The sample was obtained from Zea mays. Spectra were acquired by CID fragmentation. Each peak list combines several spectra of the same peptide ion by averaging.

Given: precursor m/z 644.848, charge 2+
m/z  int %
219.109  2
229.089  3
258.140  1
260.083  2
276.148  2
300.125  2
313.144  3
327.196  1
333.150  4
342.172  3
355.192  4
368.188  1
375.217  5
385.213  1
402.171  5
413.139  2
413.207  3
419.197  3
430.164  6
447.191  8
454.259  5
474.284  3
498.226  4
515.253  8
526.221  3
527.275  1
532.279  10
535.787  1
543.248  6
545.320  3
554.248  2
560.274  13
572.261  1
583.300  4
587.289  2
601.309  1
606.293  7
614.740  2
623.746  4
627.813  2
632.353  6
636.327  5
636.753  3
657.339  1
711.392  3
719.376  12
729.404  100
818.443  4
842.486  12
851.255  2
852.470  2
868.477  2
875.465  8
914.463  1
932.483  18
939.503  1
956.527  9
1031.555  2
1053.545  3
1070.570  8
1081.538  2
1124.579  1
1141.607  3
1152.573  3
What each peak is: 276.148 (y2) | 375.217 (y3) | 474.284 (y4) | 545.320 (y5) | 632.353 (y6) | 729.404 (y7) | 842.486 (y8) | 956.527 (y9) | 1070.570 (y10) | 535.787 (y10 2+) | 1141.607 (y11) | 219.109 (b2) | 333.150 (b3) | 447.191 (b4) | 560.274 (b5) | 914.463 (b9) | 258.140 (y2-H2O) | 711.392 (y7-H2O) | 939.503 (y9-NH3) | 1053.545 (y10-NH3) | 527.275 (y10-NH3 2+) | 430.164 (b4-NH3) | 543.248 (b5-NH3) | 419.197 (a4) | 532.279 (a5) | 636.327 (precursor-NH3 2+) | 229.089 (int NN) | 300.125 (int ANN) | 342.172 (int NNL) | 355.192 (int PSAV) | 413.207 (int ANNL) | 454.259 (int PSAVV) | 583.300 (int PSAVVE)
Interpretation: FANNLPSAVVEK
Conf.: confident
Mods: none | Molecular formula: C58H93N15O18 | Theoretical neutral mass: 1287.6823 Da | Explained intensity: 69% | Cleavages seen: 10 of 11 | Residues whose order the peaks leave open: E11-K12